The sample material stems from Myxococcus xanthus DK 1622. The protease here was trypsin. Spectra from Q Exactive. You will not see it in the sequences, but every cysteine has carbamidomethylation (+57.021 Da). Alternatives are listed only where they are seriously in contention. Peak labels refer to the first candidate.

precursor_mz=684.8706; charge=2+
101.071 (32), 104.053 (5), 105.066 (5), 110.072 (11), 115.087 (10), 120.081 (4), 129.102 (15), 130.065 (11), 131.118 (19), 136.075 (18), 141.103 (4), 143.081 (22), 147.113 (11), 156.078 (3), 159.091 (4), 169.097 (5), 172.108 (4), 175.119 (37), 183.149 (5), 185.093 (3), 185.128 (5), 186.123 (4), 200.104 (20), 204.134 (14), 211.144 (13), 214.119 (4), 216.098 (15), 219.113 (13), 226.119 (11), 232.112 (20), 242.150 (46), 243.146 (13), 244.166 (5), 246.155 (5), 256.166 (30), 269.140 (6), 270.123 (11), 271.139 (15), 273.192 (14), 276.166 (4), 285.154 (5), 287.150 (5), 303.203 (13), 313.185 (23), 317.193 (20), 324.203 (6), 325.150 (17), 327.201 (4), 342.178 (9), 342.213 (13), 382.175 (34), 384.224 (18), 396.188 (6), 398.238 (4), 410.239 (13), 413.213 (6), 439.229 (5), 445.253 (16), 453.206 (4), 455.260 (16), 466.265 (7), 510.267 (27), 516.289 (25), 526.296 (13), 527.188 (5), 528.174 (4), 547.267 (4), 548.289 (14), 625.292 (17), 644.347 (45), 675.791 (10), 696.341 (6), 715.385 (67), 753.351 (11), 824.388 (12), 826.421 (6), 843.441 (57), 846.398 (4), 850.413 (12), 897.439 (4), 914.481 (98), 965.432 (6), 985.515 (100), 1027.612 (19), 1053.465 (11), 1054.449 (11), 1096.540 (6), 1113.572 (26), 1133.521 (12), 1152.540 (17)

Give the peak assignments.
y(1) (175.119) | y(2) (246.155) | y(3) (317.193) | y(4) (445.253) | y(5) (516.289) | y(6) (644.347) | y(7) (715.385) | y(8) (843.441) | y(9) (914.481) | y(10) (985.515) | y(11) (1113.572) | b(2) (143.081) | b(3) (256.166) | b(4) (384.224) | b(5) (455.260) | b(6) (526.296) | y(8)-NH3 (826.421) | y(11)-NH3 (1096.540) | a(2) (115.087) | int. QA-CO (172.108) | int. AL (185.128) | int. QA (200.104) | int. LQ (242.150) | int. QAA (271.139) | int. ALQ (313.185) | int. AAQA (342.178) | imm Q (101.071)

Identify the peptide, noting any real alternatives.
AALQAAQAQAQAAR
Estimated confidence: almost certain, 99%
Alternatives: none in contention

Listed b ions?
b2, b3, b4, b5 and b6.

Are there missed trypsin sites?
None.